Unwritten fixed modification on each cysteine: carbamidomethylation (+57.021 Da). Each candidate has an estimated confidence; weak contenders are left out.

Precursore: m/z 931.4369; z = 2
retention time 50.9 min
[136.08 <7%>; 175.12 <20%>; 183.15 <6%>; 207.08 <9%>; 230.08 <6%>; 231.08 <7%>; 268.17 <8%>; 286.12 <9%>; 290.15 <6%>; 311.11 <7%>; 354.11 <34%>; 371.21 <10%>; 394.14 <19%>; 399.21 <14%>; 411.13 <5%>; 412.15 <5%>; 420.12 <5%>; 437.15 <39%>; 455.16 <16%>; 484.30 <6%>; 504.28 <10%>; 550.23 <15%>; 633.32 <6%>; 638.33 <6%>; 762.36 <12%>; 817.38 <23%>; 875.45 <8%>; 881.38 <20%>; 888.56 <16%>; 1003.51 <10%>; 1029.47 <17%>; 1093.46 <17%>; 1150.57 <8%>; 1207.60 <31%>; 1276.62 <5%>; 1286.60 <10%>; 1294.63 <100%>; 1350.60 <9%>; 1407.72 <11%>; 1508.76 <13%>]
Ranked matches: {"(carb)-YM(ox)TISGFQIEETIDR": "90%"}
Modifications: carbamylation on the N-terminus and oxidation on M2
Precursor error: +1.5 ppm
Backbone bonds with an ion: 13 of 14
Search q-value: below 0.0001
Taxon: Mus musculus
Measured neutral mass: 1860.859 Da
Order taken from the database: T12-I13
Explained peaks: 136.08 is Y immonium, 175.12 is y1, 207.08 is b1, 290.15 is y2, 354.11 is b2, 437.15 is b3-H2O, 455.16 is b3, 504.28 is y4, 550.23 is b4-H2O, 633.32 is y5, 762.36 is y6, 875.45 is y7, 1003.51 is y8, 1150.57 is y9, 1207.60 is y10, 1276.62 is y11-H2O, 1294.63 is y11, 1407.72 is y12, 1508.76 is y13

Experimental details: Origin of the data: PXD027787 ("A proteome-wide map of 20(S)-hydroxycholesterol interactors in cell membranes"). Sample organism: Mus musculus. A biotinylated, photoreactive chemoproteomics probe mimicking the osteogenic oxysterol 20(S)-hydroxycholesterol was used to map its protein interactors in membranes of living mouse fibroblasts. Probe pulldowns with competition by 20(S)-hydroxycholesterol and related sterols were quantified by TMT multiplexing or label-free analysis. The proteins underwent trypsin digestion. The technique used to fragment the peptides was HCD.